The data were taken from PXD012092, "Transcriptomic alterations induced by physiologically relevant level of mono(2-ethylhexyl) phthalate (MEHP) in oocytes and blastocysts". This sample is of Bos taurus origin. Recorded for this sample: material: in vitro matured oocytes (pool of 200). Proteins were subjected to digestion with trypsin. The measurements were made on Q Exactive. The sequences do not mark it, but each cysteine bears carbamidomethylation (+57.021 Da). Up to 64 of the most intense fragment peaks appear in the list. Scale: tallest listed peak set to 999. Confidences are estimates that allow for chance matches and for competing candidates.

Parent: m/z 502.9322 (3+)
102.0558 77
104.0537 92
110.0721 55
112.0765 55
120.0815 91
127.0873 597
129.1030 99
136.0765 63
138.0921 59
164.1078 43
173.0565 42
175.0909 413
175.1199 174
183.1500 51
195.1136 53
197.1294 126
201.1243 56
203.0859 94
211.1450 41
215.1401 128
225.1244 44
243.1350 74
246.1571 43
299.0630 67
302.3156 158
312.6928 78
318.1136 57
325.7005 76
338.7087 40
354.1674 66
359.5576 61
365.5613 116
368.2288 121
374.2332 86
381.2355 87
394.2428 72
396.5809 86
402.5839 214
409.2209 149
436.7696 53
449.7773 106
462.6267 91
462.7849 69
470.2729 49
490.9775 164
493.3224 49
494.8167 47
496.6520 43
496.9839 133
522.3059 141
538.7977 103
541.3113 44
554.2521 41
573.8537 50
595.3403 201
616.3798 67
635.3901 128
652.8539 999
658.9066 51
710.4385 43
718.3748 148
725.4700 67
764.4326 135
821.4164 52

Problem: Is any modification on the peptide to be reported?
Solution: No, none.

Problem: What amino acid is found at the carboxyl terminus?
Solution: The residue is arginine (R).

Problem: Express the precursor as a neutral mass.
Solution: 1505.775 Da, calculated as (m/z − 1.00728) × 3.

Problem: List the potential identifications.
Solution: AMDLVREEFLQR
Confidence: secure

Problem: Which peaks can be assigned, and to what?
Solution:
immonium E 102.0558
immonium M 104.0537
immonium F 120.0815
a(2) 175.0909
y(1) 175.1199
b(2) 203.0859
b(3) 318.1136
y(8)²⁺ 538.7977
y(9)²⁺ 595.3403
y(10)²⁺ 652.8539
y(11)²⁺ 718.3748
y(6) 821.4164

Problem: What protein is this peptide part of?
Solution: MYG1 exonuclease (MYG1, Q58DG1), residues 220 to 231; it is shared, with other genes numbering 1.

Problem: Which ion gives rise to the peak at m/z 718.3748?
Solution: Ion y(11)²⁺ is the peak at m/z 718.3748: the last 11 residues (MDLVREEFLQR), charge 2+.

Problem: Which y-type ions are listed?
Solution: y1, y6, y8, y9, y10 and y11.